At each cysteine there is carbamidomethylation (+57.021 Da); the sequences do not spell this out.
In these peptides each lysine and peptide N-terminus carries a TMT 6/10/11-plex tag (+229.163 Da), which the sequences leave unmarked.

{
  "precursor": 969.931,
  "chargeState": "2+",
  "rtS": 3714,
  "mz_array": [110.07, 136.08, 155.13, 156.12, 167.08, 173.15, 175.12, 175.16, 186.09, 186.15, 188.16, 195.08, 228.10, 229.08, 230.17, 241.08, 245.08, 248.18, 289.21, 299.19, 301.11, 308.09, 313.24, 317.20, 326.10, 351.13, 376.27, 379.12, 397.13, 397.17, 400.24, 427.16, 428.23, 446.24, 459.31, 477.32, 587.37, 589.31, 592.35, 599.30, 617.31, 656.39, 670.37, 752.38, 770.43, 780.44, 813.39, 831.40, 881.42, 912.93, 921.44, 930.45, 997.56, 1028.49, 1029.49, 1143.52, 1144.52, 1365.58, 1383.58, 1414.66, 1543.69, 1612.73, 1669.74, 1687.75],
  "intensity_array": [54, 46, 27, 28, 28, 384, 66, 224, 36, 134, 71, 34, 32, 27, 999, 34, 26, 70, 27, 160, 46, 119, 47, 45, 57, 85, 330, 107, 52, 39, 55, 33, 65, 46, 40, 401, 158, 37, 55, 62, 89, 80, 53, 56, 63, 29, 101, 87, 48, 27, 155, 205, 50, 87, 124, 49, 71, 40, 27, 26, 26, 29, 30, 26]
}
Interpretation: S(ph)EGNVDFECDTK (0.99)
Modifications: phosphorylation on S1
Elemental formula: C72[13C]8H126N17[15N]2O32PS
Calculated mass: 1937.8484 Da
Explained intensity: 40%
Cleavages seen: 8 of 11
From protein: Deoxynucleotidyltransferase terminal-interacting protein 2 (DNTTIP2, Q5QJE6)
Position in protein: 414-425
Neutral mass: 1937.847 Da
Specificity: one end was not made by the enzyme
Assigned peaks:
m/z 376.27: y1 +K
m/z 477.32: y2 +T
m/z 592.35: y3 +D
m/z 752.38: y4 +C
m/z 881.42: y5 +E
m/z 1028.49: y6 +F
m/z 1143.52: y7 +D
m/z 397.17: b1 +S(ph)
m/z 459.31: y2-H2O
m/z 428.23: b2-H3PO4
m/z 599.30: b4-H3PO4
m/z 813.39: b6-H3PO4
m/z 301.11: internal EGN
m/z 230.17: tag ion

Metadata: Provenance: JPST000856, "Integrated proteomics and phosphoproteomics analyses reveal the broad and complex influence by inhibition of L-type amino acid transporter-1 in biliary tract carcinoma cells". Biological source: Homo sapiens. Sample conditions: strain: KKU-055; material: biliary tract cancer cells; extract: IMAC phosphopeptide enrichment. The protease used was trypsin. The instrument in this experiment was Q Exactive.